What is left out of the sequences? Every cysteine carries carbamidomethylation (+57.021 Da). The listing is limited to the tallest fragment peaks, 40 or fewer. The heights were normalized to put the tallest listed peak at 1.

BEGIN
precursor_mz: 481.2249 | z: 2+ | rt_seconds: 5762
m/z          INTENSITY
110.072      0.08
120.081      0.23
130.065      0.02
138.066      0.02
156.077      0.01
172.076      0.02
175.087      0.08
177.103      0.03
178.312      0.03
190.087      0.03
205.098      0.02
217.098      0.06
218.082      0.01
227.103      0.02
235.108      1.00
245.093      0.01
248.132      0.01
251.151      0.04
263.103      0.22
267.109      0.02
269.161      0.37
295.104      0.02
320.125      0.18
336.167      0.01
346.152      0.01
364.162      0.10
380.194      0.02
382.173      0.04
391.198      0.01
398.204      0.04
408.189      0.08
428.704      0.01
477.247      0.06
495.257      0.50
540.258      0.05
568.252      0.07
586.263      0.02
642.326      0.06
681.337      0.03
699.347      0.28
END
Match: DFGFPEHL [almost certain]
Mods: none | Elemental formula: C46H60N10O13 | Precursor mass error: +1.2 ppm | Explained intensity: 85% | Protein match: Cholesteryl ester transfer protein (CETP, P11597) | Residues: 477-484 | Organism: Homo sapiens | Residues the ladder does not order: D1-F2, H7-L8
Fragment annotation: imm H at 110.072; imm F at 120.081; internal-FG-28 at 177.103; internal-FG at 205.098; internal-PE at 227.103; a2 at 235.108; b2-18 at 245.093; y4^2 at 248.132; y2-18 at 251.151; b2 at 263.103; internal-EH at 267.109; y2 at 269.161; b3 at 320.125; internal-PEH-18 at 346.152; internal-PEH at 364.162; y3-18 at 380.194; y3 at 398.204; y4-18 at 477.247; y4 at 495.257; y5 at 642.326; y6-18 at 681.337; y6 at 699.347

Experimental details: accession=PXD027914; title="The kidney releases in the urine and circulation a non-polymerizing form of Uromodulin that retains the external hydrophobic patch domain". Source species: Homo sapiens. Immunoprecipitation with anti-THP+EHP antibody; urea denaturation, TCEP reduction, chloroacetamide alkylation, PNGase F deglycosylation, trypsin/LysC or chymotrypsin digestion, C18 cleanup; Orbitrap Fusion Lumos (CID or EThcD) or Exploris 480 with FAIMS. The sample: method: Orbitrap Fusion Lumos, chymotrypsin digest, EThcD. The proteins were cleaved with chymotrypsin. Tandem mass spectra were obtained by HCD.